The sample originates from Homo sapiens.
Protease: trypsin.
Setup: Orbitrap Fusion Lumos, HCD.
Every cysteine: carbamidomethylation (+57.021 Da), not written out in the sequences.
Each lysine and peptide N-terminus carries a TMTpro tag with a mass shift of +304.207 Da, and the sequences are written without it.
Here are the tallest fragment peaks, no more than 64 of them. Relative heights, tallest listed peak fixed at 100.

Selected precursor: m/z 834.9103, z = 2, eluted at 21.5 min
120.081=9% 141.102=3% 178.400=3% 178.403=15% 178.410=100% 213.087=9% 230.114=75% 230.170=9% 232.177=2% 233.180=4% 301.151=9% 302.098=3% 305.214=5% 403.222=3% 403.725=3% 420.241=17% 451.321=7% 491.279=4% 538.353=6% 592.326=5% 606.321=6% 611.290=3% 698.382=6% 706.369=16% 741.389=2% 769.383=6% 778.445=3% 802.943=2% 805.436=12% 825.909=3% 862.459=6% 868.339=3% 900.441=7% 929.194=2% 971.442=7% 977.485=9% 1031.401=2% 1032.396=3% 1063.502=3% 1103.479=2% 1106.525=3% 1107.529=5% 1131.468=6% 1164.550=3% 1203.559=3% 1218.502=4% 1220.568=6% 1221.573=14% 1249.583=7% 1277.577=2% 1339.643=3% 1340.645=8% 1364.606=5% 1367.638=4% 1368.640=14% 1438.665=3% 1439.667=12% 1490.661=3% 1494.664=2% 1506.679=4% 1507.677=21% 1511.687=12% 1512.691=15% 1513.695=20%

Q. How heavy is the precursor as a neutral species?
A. 1667.806 Da, i.e. (m/z − 1.00728) × 2.

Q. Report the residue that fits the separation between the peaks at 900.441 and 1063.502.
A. Gap: 163.061 | Match: tyrosine (Y) | Residue mass: 163.063

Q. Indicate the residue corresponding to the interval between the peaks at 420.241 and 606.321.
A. Observed 186.080, residue mass 186.079, matched to tryptophan (W).

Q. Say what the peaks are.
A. 451.321 [y1], 538.353 [y2], 698.382 [y3], 900.441 [y5], 1063.502 [y6], 1249.583 [y7], 420.241 [b1], 606.321 [b2], 769.383 [b3], 971.442 [b5], 1131.468 [b6], 1218.502 [b7], 741.389 [a3], 1103.479 [a6], 825.909 [p-H2O^2], 305.214 [tag ion]

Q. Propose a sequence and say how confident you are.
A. DWYSDCSK
Confidence: 99%

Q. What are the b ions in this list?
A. b1, b2, b3, b5, b6 and b7.

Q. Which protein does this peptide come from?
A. Protein Mdm4 (MDM4, O15151), residues 329 to 336.

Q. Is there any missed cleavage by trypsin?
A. None were missed.

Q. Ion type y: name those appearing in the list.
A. y1, y2, y3, y5, y6 and y7.